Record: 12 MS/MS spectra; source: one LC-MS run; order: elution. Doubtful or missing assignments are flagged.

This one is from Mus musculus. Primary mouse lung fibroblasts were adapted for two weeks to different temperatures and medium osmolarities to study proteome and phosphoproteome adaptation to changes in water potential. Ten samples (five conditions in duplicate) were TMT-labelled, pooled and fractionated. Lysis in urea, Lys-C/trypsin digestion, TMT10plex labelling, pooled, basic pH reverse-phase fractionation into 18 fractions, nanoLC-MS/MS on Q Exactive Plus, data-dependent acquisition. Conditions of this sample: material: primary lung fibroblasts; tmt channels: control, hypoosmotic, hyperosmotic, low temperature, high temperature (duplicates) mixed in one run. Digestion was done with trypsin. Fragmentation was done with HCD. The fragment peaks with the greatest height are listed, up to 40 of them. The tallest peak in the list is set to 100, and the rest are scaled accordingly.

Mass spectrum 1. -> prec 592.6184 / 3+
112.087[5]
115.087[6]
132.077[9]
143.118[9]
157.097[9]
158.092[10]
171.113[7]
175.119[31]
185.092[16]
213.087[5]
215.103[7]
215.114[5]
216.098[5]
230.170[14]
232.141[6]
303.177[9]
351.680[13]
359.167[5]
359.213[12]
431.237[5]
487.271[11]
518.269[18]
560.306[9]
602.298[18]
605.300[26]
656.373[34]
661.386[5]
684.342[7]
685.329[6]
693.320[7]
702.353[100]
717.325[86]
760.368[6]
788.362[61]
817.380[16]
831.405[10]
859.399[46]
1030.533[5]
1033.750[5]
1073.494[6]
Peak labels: 175.119 is y1, 232.141 is y2, 303.177 is y3, 431.237 is y4, 518.269 is y5, 605.300 is y6, 702.353 is y7, 351.680 is y7(2+), 817.380 is y8, 359.213 is b1, 487.271 is b2, 602.298 is b3, 717.325 is b4, 788.362 is b5, 859.399 is b6, 1073.494 is b8, 158.092 is y1-17, 215.114 is y2-17, 684.342 is y7-18, 685.329 is y7-17, 760.368 is a5, 831.405 is a6, 143.118 is int(AV-28), 157.097 is int(PS-28), 171.113 is int(AV), 185.092 is int(PS), 213.087 is int(DP), 215.103 is int(VD), 216.098 is int(SQ), 112.087 is imm. R-17, 230.170 is cleaved tag
Likeliest peptide: (tmt)-EQDDAAVDPSSQAGR with an M+1 precursor (99%)
Matched intensity: 87%
From protein: Protein Noxp20 (Fam114a1, Q9D281)
Location: 112-126

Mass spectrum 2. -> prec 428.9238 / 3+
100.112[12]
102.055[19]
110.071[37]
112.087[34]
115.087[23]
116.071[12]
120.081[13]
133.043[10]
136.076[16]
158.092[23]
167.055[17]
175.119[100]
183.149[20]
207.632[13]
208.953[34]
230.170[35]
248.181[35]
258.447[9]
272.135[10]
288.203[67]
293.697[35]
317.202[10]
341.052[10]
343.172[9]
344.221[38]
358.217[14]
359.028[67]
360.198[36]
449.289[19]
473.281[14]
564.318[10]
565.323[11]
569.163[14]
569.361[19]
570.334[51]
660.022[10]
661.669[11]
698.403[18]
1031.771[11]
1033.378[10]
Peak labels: 175.119 is y1, 360.198 is y3, 473.281 is y4, 570.334 is y5, 317.202 is b1, 293.697 is b3(2+), 358.217 is b4(2+), 158.092 is y1-17, 272.135 is y2-17, 343.172 is y3-17, 569.361 is b3-17, 698.403 is b4-17, 102.055 is imm. E, 112.087 is imm. R-17, 230.170 is cleaved tag
Likeliest peptide: (tmt)-SIREPIANR (99%)
Matched intensity: 45%
From protein: NAD kinase 2, mitochondrial (Nadk2, Q8C5H8)
Location: 386-394
Termini: one end was not made by the enzyme

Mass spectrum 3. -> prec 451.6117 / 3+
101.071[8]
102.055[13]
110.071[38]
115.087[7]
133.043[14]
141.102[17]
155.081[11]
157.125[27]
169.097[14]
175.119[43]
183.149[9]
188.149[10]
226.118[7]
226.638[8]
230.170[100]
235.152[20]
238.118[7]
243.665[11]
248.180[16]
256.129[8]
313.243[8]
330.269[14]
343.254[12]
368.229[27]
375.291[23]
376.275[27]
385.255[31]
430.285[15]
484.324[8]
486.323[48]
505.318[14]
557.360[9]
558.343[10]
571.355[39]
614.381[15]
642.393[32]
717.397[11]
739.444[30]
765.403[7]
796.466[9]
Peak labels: 175.119 is y1, 385.255 is y3, 484.324 is y4, 571.355 is y5, 642.393 is y6, 739.444 is y7, 796.466 is y8, 486.323 is b2, 243.665 is b2(2+), 557.360 is b3, 614.381 is b4, 368.229 is y3-17, 235.152 is b2-17(2+), 330.269 is a1, 141.102 is int(PA-28), 155.081 is int(GP), 169.097 is int(PA), 226.118 is int(AGP), 238.118 is int(PAS-18), 256.129 is int(PAS), 101.071 is imm. Q, 230.170 is cleaved tag
Likeliest peptide: K(tmt)QAGPASVPLR (95%)
Matched intensity: 66%
From protein: Protein disulfide-isomerase A3 (Pdia3, P27773)
Location: 130-140

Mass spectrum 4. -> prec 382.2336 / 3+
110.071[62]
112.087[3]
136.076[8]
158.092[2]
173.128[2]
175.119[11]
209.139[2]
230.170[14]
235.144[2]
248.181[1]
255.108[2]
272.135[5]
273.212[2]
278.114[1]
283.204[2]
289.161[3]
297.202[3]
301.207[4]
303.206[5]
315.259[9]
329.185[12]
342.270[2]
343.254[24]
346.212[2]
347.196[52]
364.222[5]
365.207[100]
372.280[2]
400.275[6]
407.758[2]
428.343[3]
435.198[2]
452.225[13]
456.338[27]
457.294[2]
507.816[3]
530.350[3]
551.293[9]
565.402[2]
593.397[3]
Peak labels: 175.119 is y1, 289.161 is y2, 452.225 is y3, 551.293 is y4, 343.254 is b1, 456.338 is b2, 593.397 is b3, 297.202 is b3(2+), 158.092 is y1-17, 272.135 is y2-17, 435.198 is y3-17, 315.259 is a1, 428.343 is a2, 565.402 is a3, 278.114 is int(YN), 110.071 is imm. H, 112.087 is imm. R-17, 136.076 is imm. Y, 230.170 is cleaved tag
Likeliest peptide: (tmt)-ILHVYNR with an M+1 precursor (99%)
Matched intensity: 49%
From protein: A disintegrin and metalloproteinase with thrombospondin motifs 5 (Adamts5, Q9R001)
Location: 189-195

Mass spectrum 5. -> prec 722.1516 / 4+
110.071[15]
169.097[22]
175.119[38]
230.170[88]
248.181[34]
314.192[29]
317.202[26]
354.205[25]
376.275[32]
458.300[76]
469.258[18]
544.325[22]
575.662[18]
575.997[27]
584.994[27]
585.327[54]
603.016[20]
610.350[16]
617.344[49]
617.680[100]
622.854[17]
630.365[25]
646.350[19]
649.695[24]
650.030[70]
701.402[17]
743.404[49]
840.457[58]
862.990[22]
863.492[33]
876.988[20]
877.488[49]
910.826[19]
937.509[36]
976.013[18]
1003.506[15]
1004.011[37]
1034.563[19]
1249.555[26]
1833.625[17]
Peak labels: 175.119 is y1, 646.350 is y6, 743.404 is y7, 840.457 is y8, 937.509 is y9, 469.258 is y9(2+), 1034.563 is y10, 317.202 is b1, 314.192 is b4(2+), 876.988 is b16(2+), 584.994 is b16(3+), 617.344 is b17(3+), 649.695 is b18(3+), 610.350 is b4-17, 354.205 is b5-17(2+), 230.170 is cleaved tag, 585.327 is b16(3+)+i, 617.680 is b17(3+)+i, 650.030 is b18(3+)+i, 877.488 is b16(2+)+i
Likeliest peptide: (tmt)-SGPRPPLPPDRPGAGAPPPPPPSTSVR with an M+2 precursor (90%)
Matched intensity: 61%
From protein: WAS/WASL-interacting protein family member 1 (Wipf1, Q8K1I7)
Location: 402-428

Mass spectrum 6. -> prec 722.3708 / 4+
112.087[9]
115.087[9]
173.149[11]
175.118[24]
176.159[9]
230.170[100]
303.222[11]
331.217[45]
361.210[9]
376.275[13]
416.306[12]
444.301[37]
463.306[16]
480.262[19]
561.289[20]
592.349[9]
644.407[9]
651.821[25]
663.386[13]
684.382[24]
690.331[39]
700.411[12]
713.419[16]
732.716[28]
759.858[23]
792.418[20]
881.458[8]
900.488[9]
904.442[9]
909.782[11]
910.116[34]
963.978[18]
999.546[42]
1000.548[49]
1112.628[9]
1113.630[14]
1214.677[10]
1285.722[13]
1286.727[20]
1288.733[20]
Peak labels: 376.275 is y1, 463.306 is y2, 592.349 is y3, 663.386 is y4, 881.458 is y6, 684.382 is y8(2+), 792.418 is y10(2+), 963.978 is y13(2+), 732.716 is y15(3+), 361.210 is b1, 561.289 is b3, 690.331 is b4, 480.262 is b6(2+), 651.821 is b9(2+), 759.858 is b11(2+), 112.087 is imm. R-17, 230.170 is cleaved tag
Likeliest peptide: (tmt)-MAEELRPMDTDK(tmt)ESMAESK(tmt) with an M+1 precursor (99%)
Matched intensity: 48%
From protein: Protein O-GlcNAcase (Oga, Q9EQQ9)
Location: 492-510

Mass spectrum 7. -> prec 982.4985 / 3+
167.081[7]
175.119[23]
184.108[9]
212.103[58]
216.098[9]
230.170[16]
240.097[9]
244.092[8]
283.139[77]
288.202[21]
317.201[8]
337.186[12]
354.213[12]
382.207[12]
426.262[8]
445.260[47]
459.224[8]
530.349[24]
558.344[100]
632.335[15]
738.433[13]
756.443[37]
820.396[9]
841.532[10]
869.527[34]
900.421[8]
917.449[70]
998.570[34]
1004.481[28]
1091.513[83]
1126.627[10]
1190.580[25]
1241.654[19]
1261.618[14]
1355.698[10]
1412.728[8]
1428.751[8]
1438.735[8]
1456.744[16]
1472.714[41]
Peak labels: 175.119 is y1, 288.202 is y2, 632.335 is y5, 820.396 is y7, 917.449 is y8, 459.224 is y8(2+), 1004.481 is y9, 1091.513 is y10, 1190.580 is y11, 1261.618 is y12, 317.201 is b1, 445.260 is b2, 558.344 is b3, 756.443 is b5, 869.527 is b6, 998.570 is b7, 1126.627 is b8, 1241.654 is b9, 1355.698 is b11, 1456.744 is b12, 900.421 is y8-17, 738.433 is b5-18, 1438.735 is b12-18, 530.349 is a3, 841.532 is a6, 1428.751 is a12, 216.098 is int(SQ), 244.092 is int(QD), 230.170 is cleaved tag
Likeliest peptide: (tmt)-SQLPTLEQDGGTP(ox)NAVSSPGMSQELR with an M+1 precursor (90%)
Matched intensity: 74%
From protein: Transcriptional coactivator YAP1 (Yap1, P46938)
Location: 335-360

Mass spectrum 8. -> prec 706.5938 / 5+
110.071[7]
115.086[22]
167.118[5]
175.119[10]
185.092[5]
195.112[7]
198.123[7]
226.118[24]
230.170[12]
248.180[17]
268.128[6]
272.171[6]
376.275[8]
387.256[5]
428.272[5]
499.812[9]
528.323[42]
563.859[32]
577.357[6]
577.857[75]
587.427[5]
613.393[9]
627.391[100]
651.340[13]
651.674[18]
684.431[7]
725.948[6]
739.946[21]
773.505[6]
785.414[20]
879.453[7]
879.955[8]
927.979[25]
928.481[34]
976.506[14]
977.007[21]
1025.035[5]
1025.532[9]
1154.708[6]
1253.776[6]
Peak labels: 175.119 is y1, 272.171 is y2, 428.272 is y3, 785.414 is y14(2+), 879.453 is y16(2+), 927.979 is y17(2+), 976.506 is y18(2+), 651.340 is y18(3+), 1025.035 is y19(2+), 587.427 is b1, 773.505 is b2, 387.256 is b2(2+), 499.812 is b4(2+), 528.323 is b5(2+), 1154.708 is b6, 577.857 is b6(2+), 1253.776 is b7, 627.391 is b7(2+), 739.946 is b9(2+), 167.118 is int(PP-28), 185.092 is int(PS), 195.112 is int(PP), 198.123 is int(PQ-28), 226.118 is int(PQ), 230.170 is cleaved tag, 651.674 is y18(3+)+i, 879.955 is y16(2+)+i, 928.481 is y17(2+)+i, 977.007 is y18(2+)+i, 1025.532 is y19(2+)+i
Likeliest peptide: (tmt)-K(tmt)WPQGVVPQPPPSTPATTEITTTPERPR with an M+2 precursor (99%)
Matched intensity: 82%
From protein: Multifunctional protein CAD (Cad, B2RQC6)
Location: 1811-1838

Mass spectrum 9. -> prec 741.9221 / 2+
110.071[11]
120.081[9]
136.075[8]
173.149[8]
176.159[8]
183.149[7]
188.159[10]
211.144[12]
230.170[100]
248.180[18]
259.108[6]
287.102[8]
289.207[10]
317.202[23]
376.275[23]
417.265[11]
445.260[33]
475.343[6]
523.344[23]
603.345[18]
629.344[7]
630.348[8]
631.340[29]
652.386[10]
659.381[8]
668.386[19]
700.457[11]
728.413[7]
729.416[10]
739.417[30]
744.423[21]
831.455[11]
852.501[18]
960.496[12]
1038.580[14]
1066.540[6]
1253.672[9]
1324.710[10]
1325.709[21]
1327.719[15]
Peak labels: 523.344 is y2, 652.386 is y3, 739.417 is y4, 852.501 is y5, 1038.580 is y6, 317.202 is b1, 445.260 is b2, 631.340 is b3, 744.423 is b4, 831.455 is b5, 960.496 is b6, 659.381 is b7(2+), 289.207 is a1, 417.265 is a2, 603.345 is a3, 120.081 is imm. F, 230.170 is cleaved tag
Likeliest peptide: (tmt)-SQWLSEK(tmt)F (99%)
Matched intensity: 61%
Termini: one end was not made by the enzyme

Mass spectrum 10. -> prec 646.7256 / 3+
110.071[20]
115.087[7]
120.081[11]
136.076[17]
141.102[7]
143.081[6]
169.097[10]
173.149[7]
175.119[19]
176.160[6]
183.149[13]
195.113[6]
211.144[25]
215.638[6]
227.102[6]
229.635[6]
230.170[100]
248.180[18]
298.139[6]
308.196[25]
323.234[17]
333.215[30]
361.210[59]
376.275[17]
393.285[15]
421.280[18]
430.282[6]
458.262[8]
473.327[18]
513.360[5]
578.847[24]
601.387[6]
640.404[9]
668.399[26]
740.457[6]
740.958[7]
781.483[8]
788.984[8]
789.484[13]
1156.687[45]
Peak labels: 175.119 is y1, 323.234 is y3(2+), 430.282 is y5(2+), 1156.687 is y8, 578.847 is y8(2+), 740.457 is y11(2+), 788.984 is y12(2+), 361.210 is b1, 458.262 is b2, 668.399 is b4, 781.483 is b5, 421.280 is y5-18(2+), 333.215 is a1, 640.404 is a4, 141.102 is int(PA-28), 169.097 is int(PA), 183.149 is int(PL-28), 195.113 is int(PP), 211.144 is int(PL), 298.139 is int(PAE), 308.196 is int(PPL), 230.170 is cleaved tag, 740.958 is y11(2+)+i, 789.484 is y12(2+)+i
Likeliest peptide: (tmt)-MPPLIPAEVDK(tmt)IR with an M+1 precursor (99%)
Matched intensity: 74%
From protein: Microtubule-actin cross-linking factor 1, isoforms 6/7 (Macf1, Q69ZZ9)
Location: 1835-1847

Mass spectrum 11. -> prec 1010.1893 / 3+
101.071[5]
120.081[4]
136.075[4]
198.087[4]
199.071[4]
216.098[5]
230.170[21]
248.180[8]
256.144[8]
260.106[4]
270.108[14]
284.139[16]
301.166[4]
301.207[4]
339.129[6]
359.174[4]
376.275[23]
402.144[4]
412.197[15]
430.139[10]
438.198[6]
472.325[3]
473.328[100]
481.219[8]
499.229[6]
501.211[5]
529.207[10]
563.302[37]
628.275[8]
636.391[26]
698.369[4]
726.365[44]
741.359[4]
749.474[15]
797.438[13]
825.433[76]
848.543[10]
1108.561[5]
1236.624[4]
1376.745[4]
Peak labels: 376.275 is y1, 473.328 is y2, 636.391 is y3, 749.474 is y4, 848.543 is y5, 1376.745 is y10, 301.207 is b1, 563.302 is b3, 726.365 is b4, 825.433 is b5, 1108.561 is b7, 1236.624 is b8, 698.369 is a4, 797.438 is a5, 198.087 is int(QS-18), 216.098 is int(QS), 256.144 is int(PW-28), 260.106 is int(C(cam)V), 270.108 is int(PGD), 284.139 is int(PW), 359.174 is int(C(cam)VV), 412.197 is int(PWQ), 430.139 is int(PGDC(cam)), 499.229 is int(PWQS), 529.207 is int(PGDC(cam)V), 628.275 is int(PGDC(cam)VV), 741.359 is int(PWQSLQ(deam)), 101.071 is imm. Q, 120.081 is imm. F, 136.075 is imm. Y, 230.170 is cleaved tag
Likeliest peptide: (tmt)-AFDYVPWQSLQ(deam)SPGDC(cam)VVLYPK(tmt) (50%) / (tmt)-AFDYVPWQSLQSPGDC(cam)VVLYPK(tmt) with an M+1 precursor (35%) / other (15%)
From protein: Lymphocyte antigen 75 (Ly75, Q60767)
Location: 1474-1495

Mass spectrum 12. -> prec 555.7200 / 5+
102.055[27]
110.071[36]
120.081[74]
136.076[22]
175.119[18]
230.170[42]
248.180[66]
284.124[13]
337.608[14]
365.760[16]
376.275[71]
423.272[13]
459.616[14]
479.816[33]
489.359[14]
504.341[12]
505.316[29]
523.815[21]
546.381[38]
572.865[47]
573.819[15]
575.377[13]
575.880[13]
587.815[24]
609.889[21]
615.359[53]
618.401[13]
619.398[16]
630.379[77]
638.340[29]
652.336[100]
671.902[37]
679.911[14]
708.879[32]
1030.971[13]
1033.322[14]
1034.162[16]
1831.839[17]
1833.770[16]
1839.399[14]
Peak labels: 376.275 is y1, 505.316 is y2, 618.401 is y3, 504.341 is b5(2+), 575.377 is b7(2+), 609.889 is b8-18(2+), 102.055 is imm. E, 110.071 is imm. H, 120.081 is imm. F, 230.170 is cleaved tag, 575.880 is b7(2+)+i
Likeliest peptide: (tmt)-K(tmt)AHVLAASVEQATEN(deam)FLEK(tmt) with an M+1 precursor (40%) / (tmt)-K(tmt)AHVLAASVEQ(deam)ATENFLEK(tmt) with an M+1 precursor (20%) / other (40%)